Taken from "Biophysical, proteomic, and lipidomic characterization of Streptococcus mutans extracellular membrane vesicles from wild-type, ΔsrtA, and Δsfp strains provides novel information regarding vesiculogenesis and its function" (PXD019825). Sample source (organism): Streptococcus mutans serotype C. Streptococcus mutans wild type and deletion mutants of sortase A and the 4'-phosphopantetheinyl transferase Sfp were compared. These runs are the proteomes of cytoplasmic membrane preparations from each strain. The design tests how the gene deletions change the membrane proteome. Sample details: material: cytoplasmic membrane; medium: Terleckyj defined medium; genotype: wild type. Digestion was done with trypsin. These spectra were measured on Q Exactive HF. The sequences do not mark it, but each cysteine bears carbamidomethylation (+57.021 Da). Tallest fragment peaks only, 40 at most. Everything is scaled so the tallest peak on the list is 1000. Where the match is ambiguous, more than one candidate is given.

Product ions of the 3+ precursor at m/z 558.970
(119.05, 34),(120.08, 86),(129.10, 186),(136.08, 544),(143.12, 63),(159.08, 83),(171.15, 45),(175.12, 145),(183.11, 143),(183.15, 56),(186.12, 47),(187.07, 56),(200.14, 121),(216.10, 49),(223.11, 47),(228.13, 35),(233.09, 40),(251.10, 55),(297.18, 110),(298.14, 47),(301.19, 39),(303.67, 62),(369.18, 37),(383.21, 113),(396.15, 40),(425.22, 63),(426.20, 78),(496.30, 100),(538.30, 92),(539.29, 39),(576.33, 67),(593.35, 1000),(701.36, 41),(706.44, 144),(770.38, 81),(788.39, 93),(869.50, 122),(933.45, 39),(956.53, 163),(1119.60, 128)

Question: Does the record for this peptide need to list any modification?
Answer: No reportable modification.

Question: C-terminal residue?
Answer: That is arginine (R).

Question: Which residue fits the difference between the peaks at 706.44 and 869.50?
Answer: Taking the difference yields 163.06, in agreement with tyrosine (Y), residue mass 163.06.

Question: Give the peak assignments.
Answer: {"y1 +R": 175.12, "y3 +AH": 383.21, "y4 +L": 496.30, "y5 +P": 593.35, "y5^2": 297.18, "y6 +L": 706.44, "y7 +Y": 869.50, "y8 +S": 956.53, "y9 +Y": 1119.60, "b2 +QV": 228.13, "y5-NH3": 576.33, "b3-NH3": 298.14, "b4-NH3": 369.18, "b5-H2O": 425.22, "b5-NH3": 426.20, "b6-H2O": 538.30, "b7-H2O": 701.36, "b8-H2O": 788.39, "a2": 200.14, "internal SA": 159.08, "internal SAG": 216.10, "internal YS-CO": 223.11, "internal YS-H2O": 233.09, "internal YS": 251.10, "imm Y": 136.08}

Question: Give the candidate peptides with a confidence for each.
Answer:
- QVSAGIYSYLPLAHR [0.99]

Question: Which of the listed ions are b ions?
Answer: b2.

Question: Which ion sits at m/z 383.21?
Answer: The peak at m/z 383.21 is the ion y3, which here means the last 3 residues (AHR), charge 1+.